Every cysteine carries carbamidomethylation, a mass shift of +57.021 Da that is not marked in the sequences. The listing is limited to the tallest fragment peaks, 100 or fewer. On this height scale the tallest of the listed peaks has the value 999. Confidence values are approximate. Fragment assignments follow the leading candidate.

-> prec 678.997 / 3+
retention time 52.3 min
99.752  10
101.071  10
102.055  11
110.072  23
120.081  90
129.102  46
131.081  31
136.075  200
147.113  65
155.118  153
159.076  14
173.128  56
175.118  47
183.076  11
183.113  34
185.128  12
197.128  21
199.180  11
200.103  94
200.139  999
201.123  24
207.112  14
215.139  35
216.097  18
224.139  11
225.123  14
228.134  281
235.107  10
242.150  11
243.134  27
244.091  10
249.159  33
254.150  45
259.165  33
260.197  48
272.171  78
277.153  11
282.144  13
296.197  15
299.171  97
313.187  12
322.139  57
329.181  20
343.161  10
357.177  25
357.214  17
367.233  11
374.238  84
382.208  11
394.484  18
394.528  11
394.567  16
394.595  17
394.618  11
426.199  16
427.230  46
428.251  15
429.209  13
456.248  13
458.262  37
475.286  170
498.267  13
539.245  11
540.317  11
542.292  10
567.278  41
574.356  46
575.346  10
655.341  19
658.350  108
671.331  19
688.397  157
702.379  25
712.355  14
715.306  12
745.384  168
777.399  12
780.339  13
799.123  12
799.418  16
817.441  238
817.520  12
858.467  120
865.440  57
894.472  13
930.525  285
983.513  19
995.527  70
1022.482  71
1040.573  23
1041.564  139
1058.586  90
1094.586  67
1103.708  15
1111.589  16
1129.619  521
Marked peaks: 175.118 (y(1)), 658.350 (y(6)), 745.384 (y(7)), 858.467 (y(8)), 995.527 (y(9)), 498.267 (y(9)²⁺), 159.076 (b(2)), 322.139 (b(3)), 131.081 (a(2)), 102.055 (Imm-E), 110.072 (Imm-H), 136.075 (Imm-Y)
Possible identities:
1. SAYLLSEEM[Oxidation]HLSPSGLER, probability 0.90
Explained intensity: 15%
Backbone bonds with an ion: 7 of 17
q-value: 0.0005
Protein: Coatomer subunit gamma (G4V6J3)
Residues: 550-567
Measured neutral mass: 2033.969 Da
Order not shown by the fragments: S1-A2, L4-M9, P13-E17

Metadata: Species: Schistosoma mansoni. Sample conditions: material: esophageal fragment of adult worm; time: adult, 45 days after mouse infection. The protease here was trypsin. The spectra were recorded on Q Exactive HF.